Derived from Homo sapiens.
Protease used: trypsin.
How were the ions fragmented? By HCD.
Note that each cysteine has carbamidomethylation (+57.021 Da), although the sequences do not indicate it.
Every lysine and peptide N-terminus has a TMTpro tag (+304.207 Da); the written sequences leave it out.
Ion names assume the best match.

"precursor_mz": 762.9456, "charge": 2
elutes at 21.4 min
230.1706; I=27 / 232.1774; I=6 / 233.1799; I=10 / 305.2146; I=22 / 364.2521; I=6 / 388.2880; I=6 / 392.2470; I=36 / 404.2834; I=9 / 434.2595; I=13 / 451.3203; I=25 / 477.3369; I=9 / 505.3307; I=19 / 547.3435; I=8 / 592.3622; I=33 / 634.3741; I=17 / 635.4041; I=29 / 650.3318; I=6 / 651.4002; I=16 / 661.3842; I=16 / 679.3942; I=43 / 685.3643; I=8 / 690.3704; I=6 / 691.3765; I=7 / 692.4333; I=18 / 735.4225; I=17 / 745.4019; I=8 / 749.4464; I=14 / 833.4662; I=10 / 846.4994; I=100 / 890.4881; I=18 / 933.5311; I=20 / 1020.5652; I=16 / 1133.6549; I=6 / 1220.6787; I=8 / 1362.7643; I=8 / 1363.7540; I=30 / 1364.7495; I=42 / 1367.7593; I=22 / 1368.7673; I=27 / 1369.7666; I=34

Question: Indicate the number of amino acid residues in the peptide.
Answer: A total of 10 residues.

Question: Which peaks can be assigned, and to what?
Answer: 451.3203 is y1 +K, 635.4041 is y3 +PS, 749.4464 is y5 +GG, 846.4994 is y6 +P, 933.5311 is y7 +S, 1020.5652 is y8 +S, 1133.6549 is y9 +L, 392.2470 is b1 +S, 505.3307 is b2 +L, 592.3622 is b3 +S, 679.3942 is b4 +S, 833.4662 is b6 +PG, 890.4881 is b7 +G, 661.3842 is b4-H2O, 364.2521 is a1, 477.3369 is a2, 651.4002 is a4, 305.2146 is cleaved tag

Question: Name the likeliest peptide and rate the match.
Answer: SLSSPGGPSK
Confidence: 0.99